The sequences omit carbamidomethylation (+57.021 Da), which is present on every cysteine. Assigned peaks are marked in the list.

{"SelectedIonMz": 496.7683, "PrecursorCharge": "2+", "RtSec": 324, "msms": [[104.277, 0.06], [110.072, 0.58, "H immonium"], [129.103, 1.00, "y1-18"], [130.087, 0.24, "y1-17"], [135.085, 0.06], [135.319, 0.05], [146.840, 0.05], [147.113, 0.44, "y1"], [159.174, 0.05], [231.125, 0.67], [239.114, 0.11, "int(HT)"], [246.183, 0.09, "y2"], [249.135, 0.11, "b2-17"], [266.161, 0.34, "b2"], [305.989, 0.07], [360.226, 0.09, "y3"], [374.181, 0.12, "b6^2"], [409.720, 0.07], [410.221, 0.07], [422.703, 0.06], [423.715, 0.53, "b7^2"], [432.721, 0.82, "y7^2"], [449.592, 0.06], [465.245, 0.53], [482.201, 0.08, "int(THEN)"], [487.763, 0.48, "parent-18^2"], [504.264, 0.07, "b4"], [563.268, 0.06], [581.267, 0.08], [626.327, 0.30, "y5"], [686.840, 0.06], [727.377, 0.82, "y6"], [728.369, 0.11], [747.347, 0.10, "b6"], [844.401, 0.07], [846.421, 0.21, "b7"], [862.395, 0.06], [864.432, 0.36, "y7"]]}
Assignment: KHTHENVK - firm, 99%
Elemental formula: C42H69N15O13
Precursor mass error: +2.1 ppm
Cleavages seen: 7 of 7

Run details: Species: Homo sapiens. Sample conditions: material: cell line; strain: IGROV1. Digested with trypsin. For these spectra the fragmentation method was HCD.